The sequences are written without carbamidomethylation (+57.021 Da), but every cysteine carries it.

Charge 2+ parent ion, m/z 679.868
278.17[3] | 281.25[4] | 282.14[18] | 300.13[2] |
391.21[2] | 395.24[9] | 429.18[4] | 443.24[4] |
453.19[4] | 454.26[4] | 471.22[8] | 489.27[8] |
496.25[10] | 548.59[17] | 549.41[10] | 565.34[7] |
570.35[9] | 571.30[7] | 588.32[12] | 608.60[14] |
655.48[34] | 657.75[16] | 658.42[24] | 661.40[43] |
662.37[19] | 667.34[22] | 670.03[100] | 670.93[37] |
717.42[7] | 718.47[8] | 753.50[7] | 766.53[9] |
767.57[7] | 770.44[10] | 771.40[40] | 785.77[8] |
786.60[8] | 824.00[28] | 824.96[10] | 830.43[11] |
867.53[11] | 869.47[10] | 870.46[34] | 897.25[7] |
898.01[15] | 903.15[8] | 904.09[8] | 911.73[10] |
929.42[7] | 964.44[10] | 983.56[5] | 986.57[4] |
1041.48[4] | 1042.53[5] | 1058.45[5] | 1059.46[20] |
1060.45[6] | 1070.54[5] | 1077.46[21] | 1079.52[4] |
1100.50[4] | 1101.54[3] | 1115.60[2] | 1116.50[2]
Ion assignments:
  282.14 y2
  395.24 y3
  496.25 y4
  771.40 y6
  870.46 y7
  983.56 y8
  1070.54 y9
  489.27 b5
  588.32 b6
  964.44 b9
  1077.46 b10
  753.50 y6-H2O
  471.22 b5-H2O
  717.42 b7-H2O
  1059.46 b10-H2O
Candidate peptides:
#1 SSNSLVFQTLPR(+10), 99%
Chemical formula: C53[13C]6H97N13[15N]4O19; Calculated monoisotopic mass: 1357.7229 Da; Source protein: Ribonucleases P/MRP protein subunit POP1 (POP1, Q99575); Taxon: Homo sapiens; Observed mass: 1357.721 Da; Order not shown by the fragments: S1-N3, F7-Q8, P11-R12

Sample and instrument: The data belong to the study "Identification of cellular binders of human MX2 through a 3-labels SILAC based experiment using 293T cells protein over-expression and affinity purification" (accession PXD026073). The sample was sourced from Homo sapiens. Experimental condition: strain: 293T; material: cell lysate; extract: streptavidin affinity purification. Protease for the digest: trypsin. Acquisition instrument: LTQ Orbitrap Velos. Fragment tolerance: 0.5 m/z.